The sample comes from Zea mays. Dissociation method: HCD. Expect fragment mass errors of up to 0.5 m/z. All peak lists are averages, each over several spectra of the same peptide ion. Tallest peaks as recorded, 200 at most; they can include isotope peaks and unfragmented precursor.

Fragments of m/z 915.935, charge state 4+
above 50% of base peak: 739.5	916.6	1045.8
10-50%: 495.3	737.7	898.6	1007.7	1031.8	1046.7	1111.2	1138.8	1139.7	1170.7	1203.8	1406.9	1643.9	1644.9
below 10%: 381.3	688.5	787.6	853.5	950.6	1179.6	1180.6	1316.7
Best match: APGETC(+57.02)HVVIDHGGNVPYWEGQSYGVIPPGENPK, 90%
Molecular formula: C163H238N44O51S; Theoretical neutral mass: 3659.7103 Da
Assigned peaks: 950.6 [y9]; 1007.7 [y10]; 1045.8 [b19++]; 1138.8 [b21++]; 1170.7 [y11]; 1179.6 [b11]; 1180.6 [b11 iso1]; 1316.7 [b12]; 1643.9 [b16]; 1644.9 [b16 iso1]